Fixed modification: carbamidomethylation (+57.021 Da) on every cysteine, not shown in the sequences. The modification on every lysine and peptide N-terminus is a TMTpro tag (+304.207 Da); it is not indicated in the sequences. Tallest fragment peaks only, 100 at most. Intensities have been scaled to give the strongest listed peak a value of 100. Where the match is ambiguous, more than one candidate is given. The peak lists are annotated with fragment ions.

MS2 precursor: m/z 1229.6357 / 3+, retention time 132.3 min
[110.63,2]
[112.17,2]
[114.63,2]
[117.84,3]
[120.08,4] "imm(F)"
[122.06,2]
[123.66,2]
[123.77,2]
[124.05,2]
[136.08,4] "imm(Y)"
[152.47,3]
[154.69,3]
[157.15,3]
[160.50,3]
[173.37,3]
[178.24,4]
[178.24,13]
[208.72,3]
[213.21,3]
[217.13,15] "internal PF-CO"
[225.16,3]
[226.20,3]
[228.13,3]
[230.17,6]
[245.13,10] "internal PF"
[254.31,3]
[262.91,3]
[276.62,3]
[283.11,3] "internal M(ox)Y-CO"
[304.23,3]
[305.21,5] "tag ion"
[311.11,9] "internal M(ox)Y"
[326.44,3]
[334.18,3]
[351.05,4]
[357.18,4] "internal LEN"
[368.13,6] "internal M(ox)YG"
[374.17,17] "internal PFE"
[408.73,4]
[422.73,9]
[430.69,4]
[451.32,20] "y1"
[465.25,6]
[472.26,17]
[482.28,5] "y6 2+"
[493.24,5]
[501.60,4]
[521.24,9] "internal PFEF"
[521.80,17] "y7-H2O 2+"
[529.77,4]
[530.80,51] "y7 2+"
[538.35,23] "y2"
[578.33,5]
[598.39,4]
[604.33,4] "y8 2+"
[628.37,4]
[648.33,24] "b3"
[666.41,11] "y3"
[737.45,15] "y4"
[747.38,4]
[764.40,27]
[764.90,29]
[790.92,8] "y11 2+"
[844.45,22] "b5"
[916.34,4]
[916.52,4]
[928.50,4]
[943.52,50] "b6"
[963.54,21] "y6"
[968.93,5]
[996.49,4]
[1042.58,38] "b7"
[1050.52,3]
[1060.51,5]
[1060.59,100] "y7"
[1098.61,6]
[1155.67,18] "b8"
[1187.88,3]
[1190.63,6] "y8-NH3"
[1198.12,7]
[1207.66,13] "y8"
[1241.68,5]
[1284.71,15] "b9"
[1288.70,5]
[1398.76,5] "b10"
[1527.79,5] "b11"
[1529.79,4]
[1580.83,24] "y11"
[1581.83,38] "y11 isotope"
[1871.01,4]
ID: DNNPVVVLENELM(ox)YGVPFEFPPEAQSK, very high, 99%
Mods: oxidation on M13
Mass error: +0.5 ppm
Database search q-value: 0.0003
Species: Homo sapiens

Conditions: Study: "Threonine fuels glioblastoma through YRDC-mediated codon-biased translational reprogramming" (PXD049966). The sample was obtained from Homo sapiens. Conditions of this sample: strain: GSC456; material: glioblastoma stem cells; health: glioblastoma; fraction: 04. The digesting enzyme was trypsin. Fragmentation by HCD; spectra measured on Orbitrap Fusion Lumos.